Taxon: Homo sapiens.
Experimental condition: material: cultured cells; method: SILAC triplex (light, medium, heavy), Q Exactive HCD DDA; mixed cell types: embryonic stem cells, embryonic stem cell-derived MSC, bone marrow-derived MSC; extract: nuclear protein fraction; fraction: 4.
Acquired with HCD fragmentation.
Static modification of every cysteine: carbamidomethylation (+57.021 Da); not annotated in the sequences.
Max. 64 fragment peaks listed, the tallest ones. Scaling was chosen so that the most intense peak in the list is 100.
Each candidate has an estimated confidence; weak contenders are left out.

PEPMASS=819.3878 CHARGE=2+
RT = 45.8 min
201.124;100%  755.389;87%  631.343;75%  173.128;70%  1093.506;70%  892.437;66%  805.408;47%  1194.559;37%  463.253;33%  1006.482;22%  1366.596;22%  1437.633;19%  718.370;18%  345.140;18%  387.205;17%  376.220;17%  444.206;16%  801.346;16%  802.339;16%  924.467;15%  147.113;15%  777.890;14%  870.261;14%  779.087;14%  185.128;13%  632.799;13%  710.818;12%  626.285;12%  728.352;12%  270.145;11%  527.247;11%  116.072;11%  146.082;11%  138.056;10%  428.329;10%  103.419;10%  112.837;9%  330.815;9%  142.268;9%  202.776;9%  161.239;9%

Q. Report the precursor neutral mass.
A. The value is 1636.761 Da, the product of (m/z − 1.00728) and 2.

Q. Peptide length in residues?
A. 18 residues.

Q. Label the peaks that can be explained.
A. 147.113 (y1); 376.220 (y4); 463.253 (y5); 631.343 (y7); 718.370 (y8); 805.408 (y9); 892.437 (y10); 1006.482 (y11); 1093.506 (y12); 1194.559 (y13); 1366.596 (y15); 1437.633 (y16); 201.124 (b2); 444.206 (b5); 710.818 (y16-NH3^2); 527.247 (b6-H2O); 173.128 (a2); 185.128 (internal-LA); 345.140 (internal-AGDT)

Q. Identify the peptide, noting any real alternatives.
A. SLAGDTSNSSSPASTGAK
Confidence: firm, 99%
Close rivals: nothing close